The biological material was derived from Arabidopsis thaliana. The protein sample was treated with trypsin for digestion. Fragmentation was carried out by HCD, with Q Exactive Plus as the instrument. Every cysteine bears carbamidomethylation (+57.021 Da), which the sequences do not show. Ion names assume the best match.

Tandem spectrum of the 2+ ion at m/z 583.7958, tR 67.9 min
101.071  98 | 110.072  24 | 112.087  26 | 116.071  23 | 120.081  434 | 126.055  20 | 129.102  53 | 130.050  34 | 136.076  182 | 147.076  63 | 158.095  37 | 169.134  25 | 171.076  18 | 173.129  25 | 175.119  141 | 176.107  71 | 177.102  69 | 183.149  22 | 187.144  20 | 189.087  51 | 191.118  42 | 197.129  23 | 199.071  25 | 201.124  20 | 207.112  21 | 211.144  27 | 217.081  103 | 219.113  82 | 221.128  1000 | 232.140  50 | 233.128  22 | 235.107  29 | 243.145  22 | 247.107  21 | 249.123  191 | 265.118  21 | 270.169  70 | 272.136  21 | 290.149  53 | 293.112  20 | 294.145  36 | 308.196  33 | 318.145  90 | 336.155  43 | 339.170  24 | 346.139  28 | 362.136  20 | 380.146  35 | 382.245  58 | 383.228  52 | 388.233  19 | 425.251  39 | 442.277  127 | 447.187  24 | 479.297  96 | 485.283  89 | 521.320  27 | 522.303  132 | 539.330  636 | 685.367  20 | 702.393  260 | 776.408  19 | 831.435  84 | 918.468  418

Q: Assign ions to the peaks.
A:
  112.087 R-NH3 immonium
  120.081 F immonium
  136.076 Y immonium
  158.095 y_1-NH3
  175.119 y_1
  183.149 int(PL-CO)
  189.087 int(SE-CO)
  199.071 int(SE-H2O)
  207.112 int(FS-CO)
  211.144 int(PL)
  217.081 int(SE)
  221.128 a_2
  232.140 y_2
  235.107 int(FS)
  249.123 b_2
  265.118 int(EY-CO)
  270.169 y_5^2
  293.112 int(EY)
  308.196 int(PPL)
  318.145 b_3-H2O
  336.155 b_3
  362.136 int(SEY-H2O)
  380.146 int(SEY)
  425.251 y_4-NH3
  442.277 y_4
  447.187 b_4-H2O
  522.303 y_5-NH3
  539.330 y_5
  685.367 y_6-NH3
  702.393 y_6
  831.435 y_7
  918.468 y_8

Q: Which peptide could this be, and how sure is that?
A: TFSEYPPLGR
Match confidence: 0.99

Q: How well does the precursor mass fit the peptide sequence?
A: Expected m/z 583.7957; deviation +0.2 ppm.